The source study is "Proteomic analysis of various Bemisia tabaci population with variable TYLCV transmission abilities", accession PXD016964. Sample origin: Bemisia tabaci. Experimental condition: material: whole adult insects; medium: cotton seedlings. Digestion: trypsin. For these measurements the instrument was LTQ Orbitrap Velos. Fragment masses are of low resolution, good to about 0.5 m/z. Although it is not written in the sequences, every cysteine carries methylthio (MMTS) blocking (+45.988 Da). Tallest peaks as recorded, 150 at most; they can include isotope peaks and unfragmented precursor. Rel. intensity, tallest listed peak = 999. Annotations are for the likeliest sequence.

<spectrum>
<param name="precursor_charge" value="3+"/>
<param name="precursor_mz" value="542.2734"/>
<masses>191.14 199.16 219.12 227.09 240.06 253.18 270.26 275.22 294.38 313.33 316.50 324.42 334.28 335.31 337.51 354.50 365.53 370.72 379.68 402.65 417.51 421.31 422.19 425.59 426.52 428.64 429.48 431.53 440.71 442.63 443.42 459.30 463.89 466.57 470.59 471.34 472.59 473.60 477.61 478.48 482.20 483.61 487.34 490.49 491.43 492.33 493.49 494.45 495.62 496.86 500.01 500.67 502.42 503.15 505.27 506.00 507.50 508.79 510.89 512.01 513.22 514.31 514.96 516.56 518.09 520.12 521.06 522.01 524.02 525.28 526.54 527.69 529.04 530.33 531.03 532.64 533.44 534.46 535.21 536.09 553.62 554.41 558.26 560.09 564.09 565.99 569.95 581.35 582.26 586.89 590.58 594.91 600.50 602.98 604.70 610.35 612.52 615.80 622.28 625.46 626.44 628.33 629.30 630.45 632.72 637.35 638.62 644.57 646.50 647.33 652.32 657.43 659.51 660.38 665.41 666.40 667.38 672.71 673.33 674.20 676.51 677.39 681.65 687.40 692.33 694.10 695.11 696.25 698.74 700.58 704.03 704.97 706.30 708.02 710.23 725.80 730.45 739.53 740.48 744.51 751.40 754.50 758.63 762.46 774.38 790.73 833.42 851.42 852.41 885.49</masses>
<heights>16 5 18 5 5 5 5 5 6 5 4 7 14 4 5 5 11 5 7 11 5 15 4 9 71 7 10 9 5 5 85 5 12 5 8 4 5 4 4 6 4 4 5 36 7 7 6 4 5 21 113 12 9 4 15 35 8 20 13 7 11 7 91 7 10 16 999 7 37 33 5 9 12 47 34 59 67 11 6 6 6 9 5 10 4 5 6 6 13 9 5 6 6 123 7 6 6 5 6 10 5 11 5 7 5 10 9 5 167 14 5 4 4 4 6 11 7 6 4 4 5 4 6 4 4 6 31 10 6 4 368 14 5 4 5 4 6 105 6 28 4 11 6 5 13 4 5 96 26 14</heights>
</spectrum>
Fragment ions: 851.42 (y7), 426.52 (y7++), 490.49 (y8++), 602.98 (y10++), 646.50 (y11++), 704.03 (y12++), 739.53 (y13++), 695.11 (y12-H2O++), 852.41 (y7 M+1)
Candidate sequences:
* M(ox)ADSPQKPEFLAFK (prob. 0.99)
PTMs: oxidation on M1
Chemical formula: C74H113N17O22S
Calculated mass: 1623.7967 Da
Protein match: ATP synthase subunit d, mitochondrial (BEMITA_LOCUS1298, A0A9N9ZY25)
Residues: 20-33
Protein's organism: Bemisia tabaci
Precursor neutral mass: 1623.798 Da
Order not shown by the fragments: P5-Q6, P8-K14